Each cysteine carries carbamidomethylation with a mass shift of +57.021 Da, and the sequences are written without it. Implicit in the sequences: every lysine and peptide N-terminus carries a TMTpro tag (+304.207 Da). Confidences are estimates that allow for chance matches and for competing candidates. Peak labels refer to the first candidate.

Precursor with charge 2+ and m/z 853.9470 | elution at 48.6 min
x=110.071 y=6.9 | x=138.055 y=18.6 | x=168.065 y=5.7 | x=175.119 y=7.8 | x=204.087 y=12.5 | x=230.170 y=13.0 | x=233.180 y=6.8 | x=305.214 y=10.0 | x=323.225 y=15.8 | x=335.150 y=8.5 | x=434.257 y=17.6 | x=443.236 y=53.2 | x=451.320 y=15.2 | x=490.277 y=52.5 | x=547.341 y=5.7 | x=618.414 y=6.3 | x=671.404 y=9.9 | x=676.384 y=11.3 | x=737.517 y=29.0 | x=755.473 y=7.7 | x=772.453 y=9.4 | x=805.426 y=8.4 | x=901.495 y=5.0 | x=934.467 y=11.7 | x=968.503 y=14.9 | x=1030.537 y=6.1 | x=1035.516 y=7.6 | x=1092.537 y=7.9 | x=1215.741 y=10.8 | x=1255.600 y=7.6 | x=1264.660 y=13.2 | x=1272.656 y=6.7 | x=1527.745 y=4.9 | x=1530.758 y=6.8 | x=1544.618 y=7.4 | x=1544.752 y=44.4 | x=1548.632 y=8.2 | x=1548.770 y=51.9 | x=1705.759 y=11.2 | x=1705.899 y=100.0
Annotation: 175.12 = y1 +R, 443.24 = y4 +PGN, 434.26 = b1 +E, 547.34 = b2 +L, 676.38 = b3 +E, 1264.66 = b9, 305.21 = cleaved tag
Likeliest peptide: ELESTIATDPGNR
Certainty: 90%
Modifications: only the fixed ones | Formula: C65[13C]7H120N18[15N]2O27 | Calculated mass: 1705.8807 Da | Error: -0.8 ppm | Cleavages seen: 5 of 12 | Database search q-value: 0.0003 | Measured neutral mass: 1705.879 Da | Residues the ladder does not order: S4-D9, P10-N12

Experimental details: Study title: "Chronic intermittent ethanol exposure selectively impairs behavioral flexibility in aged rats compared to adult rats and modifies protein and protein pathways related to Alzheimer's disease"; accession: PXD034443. The sample material stems from Rattus norvegicus. Conditions of this sample: material: hippocampus; time: aged (70 weeks old at start); tmt mix: ethanol gavage and water gavage rats; fraction: 11. The digesting enzyme was trypsin. The instrument was Q Exactive HF.